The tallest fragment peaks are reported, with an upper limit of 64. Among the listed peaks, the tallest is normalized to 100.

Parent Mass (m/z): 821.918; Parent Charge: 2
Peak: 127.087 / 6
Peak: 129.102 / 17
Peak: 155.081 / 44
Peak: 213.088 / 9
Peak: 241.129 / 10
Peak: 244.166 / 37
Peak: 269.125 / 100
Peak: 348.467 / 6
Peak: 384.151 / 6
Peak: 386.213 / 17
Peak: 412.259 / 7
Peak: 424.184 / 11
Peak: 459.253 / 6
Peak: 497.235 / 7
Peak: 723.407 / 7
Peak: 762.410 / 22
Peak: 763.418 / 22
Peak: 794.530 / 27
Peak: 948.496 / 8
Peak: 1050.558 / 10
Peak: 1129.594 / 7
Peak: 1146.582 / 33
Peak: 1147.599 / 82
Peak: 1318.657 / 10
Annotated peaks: 244.17: y_2 +PK, 459.25: y_4 +NT, 762.41: y_7 +GFV, 948.50: y_8 +W, 1146.58: y_10 +PT, 497.24: b_5, 129.10: y_1-H2O, 269.13: PGN internal, 384.15: DPGN internal
Interpretation: IDPGNPTWGFVNTPK, 0.90
Calculated mass: 1641.8151 Da | Explained intensity: 46% | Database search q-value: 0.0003 | Measured neutral mass: 1641.821 Da | Residues the ladder does not order: I1-N5, P6-T7, G9-V11, N12-T13, P14-K15

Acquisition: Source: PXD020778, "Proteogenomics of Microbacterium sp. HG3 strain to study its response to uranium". This sample is of Microbacterium sp. origin. Conditions of this sample: strain: HG3. Enzyme used for proteolysis: trypsin. Data were collected on Q Exactive HF.